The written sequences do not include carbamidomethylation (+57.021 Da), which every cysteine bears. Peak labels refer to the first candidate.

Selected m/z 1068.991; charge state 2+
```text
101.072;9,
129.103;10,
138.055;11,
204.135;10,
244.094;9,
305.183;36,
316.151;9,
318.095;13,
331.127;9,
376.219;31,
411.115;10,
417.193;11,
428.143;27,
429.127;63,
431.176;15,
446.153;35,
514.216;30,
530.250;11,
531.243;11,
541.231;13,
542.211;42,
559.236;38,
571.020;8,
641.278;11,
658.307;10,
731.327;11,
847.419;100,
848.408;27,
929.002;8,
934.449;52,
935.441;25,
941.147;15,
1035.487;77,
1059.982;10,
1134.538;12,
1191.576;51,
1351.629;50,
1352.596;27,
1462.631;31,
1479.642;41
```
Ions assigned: 101.072 (a1), 129.103 (y1-H2O), 204.135 (y2), 244.094 (b2), 305.183 (y3), 316.151 (int(SDL)), 318.095 (int(DSD)), 331.127 (b3), 376.219 (y4), 428.143 (b4-H2O), 429.127 (b4-NH3), 431.176 (int(DSDL)), 446.153 (b4), 531.243 (a5), 541.231 (b5-H2O), 542.211 (b5-NH3), 559.236 (b5), 641.278 (b6-NH3), 658.307 (b6), 847.419 (y9), 934.449 (y10), 1035.487 (y11), 1059.982 (precursor-H2O 2+), 1351.629 (y14)
Proposed sequence: QDSDLVQCGVTSPSSAEATGK
Probability: 99%
Could also be: none in contention
Modifications: only the fixed ones | Calculated mass: 2135.9641 Da | Matched intensity: 68% | Protein: Chromobox protein homolog 8 (CBX8, Q9HC52) | Position in protein: 254-274 | Organism: Homo sapiens | Stretches of unproven order: Q1-D2, C8-V10, P13-E17, G20-K21

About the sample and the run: organism=Homo sapiens. The study examines how the deubiquitinase USP7 and TRIM27 contribute to the non-canonical PRC1.1 Polycomb complex in leukemia cells. GFP-tagged Polycomb subunits or USP7 were pulled down from K562 nuclear extracts, and interactors were quantified label-free. Pull-downs compared USP7 inhibitor (P22077) treatment with DMSO vehicle. Sample details: strain: K562; genotype: expressing GFP-RING1B; treatment: vehicle (DMSO); extract: GFP-Trap pull-down. Cleaved with trypsin. Data were collected with HCD fragmentation on Q Exactive.